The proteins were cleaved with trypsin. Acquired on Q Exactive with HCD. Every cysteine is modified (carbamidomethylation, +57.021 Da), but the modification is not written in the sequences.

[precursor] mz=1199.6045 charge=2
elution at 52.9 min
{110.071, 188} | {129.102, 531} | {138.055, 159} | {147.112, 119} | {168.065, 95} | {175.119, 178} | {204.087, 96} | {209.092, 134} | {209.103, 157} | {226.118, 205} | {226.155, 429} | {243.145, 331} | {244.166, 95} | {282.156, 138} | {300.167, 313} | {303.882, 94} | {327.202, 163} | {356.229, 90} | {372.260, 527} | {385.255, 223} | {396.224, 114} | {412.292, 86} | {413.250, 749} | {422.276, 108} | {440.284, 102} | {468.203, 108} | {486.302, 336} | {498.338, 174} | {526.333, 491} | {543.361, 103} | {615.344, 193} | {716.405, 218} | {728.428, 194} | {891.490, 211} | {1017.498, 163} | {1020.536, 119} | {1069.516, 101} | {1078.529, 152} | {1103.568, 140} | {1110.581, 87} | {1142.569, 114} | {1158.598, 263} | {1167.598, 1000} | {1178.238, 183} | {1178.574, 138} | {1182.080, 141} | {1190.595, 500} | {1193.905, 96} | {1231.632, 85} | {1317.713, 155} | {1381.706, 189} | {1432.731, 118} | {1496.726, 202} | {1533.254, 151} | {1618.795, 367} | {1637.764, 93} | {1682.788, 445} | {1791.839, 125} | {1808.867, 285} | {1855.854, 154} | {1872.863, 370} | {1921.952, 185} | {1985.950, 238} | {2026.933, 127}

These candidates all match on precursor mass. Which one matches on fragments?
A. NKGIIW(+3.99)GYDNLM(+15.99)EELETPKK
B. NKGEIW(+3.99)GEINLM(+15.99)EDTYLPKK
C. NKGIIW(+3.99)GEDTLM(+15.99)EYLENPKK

C = NKGIIW(+3.99)GEDTLM(+15.99)EYLENPKK.

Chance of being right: 0.90
Peak annotations:
  147.11 y1
  372.26 y3
  486.30 y4
  615.34 y5
  728.43 y6
  891.49 y7
  1020.54 y8
  1381.71 y11
  1496.73 y12
  1682.79 y14
  1872.86 y15
  1985.95 y16
  1078.53 y18²⁺
  1142.57 y19²⁺
  243.15 b2
  300.17 b3
  413.25 b4
  526.33 b5
  716.41 b6
  1017.50 b9
  1231.63 b11
  2026.93 b17
  129.10 y1-H2O
  1103.57 y9-CH4SO
  1432.73 y12-CH4SO
  1618.80 y14-CH4SO
  1808.87 y15-CH4SO
  1855.85 y15-NH3
  1921.95 y16-CH4SO
  1069.52 y18-H2O²⁺
  1110.58 y19-CH4SO²⁺
  226.12 b2-NH3
  282.16 b3-H2O
  396.22 b4-NH3
  385.26 a4
  498.34 a5
  1167.60 prec-CH4SO²⁺
  1190.60 prec-H2O²⁺
  226.16 internal PK
  412.29 internal KGII